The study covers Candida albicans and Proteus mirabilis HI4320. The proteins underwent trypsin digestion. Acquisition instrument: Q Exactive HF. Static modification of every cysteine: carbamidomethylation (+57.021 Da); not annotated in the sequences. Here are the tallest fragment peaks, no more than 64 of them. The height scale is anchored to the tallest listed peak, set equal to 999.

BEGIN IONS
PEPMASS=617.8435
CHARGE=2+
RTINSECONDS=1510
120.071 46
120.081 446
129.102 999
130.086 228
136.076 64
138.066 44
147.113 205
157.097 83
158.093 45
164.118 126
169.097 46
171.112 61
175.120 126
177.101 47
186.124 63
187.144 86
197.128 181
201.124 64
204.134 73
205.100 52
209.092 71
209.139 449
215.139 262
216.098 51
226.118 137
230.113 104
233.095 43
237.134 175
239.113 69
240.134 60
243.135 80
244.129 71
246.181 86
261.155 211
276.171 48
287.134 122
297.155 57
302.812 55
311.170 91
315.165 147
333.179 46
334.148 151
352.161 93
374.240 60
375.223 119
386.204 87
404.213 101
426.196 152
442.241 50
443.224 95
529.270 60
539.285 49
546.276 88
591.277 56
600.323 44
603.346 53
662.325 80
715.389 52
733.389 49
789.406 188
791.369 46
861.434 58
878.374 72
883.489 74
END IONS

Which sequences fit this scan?
1. IGFKGETQINK, confident, 99%

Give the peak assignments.
imm(F) (120.081) | y1-H2O (129.102) | y1-NH3 (130.086) | y1 (147.113) | b2 (171.112) | y2-NH3 (244.129) | y2 (261.155) | int KGE-H2O (297.155) | int KGE (315.165) | y3 (374.240) | y7-H2O++ (386.204) | y5 (603.346) | b7 (733.389) | y7 (789.406) | b8 (861.434)